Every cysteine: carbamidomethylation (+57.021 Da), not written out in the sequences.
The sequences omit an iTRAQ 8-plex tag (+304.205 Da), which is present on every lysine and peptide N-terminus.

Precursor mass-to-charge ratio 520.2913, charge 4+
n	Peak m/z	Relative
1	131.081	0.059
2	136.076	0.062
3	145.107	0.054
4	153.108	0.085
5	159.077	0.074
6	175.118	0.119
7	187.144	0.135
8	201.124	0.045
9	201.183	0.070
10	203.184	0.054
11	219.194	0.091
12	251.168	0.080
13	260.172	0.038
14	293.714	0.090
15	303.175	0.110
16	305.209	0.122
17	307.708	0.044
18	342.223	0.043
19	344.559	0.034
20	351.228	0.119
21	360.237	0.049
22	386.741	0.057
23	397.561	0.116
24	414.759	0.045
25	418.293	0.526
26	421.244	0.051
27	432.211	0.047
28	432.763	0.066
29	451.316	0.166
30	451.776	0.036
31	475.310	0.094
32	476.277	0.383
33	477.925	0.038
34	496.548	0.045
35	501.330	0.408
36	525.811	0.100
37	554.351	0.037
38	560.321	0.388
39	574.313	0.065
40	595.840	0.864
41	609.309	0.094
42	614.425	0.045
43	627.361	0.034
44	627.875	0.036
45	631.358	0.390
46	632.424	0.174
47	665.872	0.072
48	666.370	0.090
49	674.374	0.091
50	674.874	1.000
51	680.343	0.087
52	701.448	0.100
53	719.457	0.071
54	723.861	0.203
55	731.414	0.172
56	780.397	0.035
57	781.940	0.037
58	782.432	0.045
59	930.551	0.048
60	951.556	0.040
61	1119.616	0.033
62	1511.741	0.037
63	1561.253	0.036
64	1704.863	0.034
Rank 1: LTLSAAS[+79.9663]VSKEQR
How sure: 99%
Elemental formula: C72[13C]14H153N24[15N]2O30P | Theoretical neutral mass: 2077.1394 Da | Intensity explained: 70% | Backbone bonds with an ion: 10 of 12 | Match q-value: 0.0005 | Taxon: Phaeodactylum tricornutum | Observed mass: 2077.136 Da
Ions assigned: 131.081 (internal SA-CO) | 159.077 (internal SA) | 175.118 (y1) | 201.124 (internal LS) | 303.175 (y2) | 305.209 (whole tag) | 418.293 (b1) | 432.763 (y4^2) | 476.277 (y5^2) | 501.330 (b2-H2O) | 525.811 (y6^2) | 560.321 (y7-H3PO4^2) | 595.840 (y8-H3PO4^2) | 609.309 (y7^2) | 631.358 (y9-H3PO4^2) | 632.424 (b3) | 674.874 (y10-H3PO4^2) | 680.343 (y9^2) | 701.448 (b4-H2O) | 719.457 (b4) | 723.861 (y10^2) | 731.414 (y11-H3PO4^2) | 780.397 (y11^2) | 781.940 (y12-H3PO4^2) | 930.551 (b7-H3PO4)

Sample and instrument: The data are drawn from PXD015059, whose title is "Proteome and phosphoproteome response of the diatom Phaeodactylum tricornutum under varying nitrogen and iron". This one is from Phaeodactylum tricornutum. Experimental condition: material: cells. Digested with trypsin. Instrument used: LTQ Orbitrap Velos.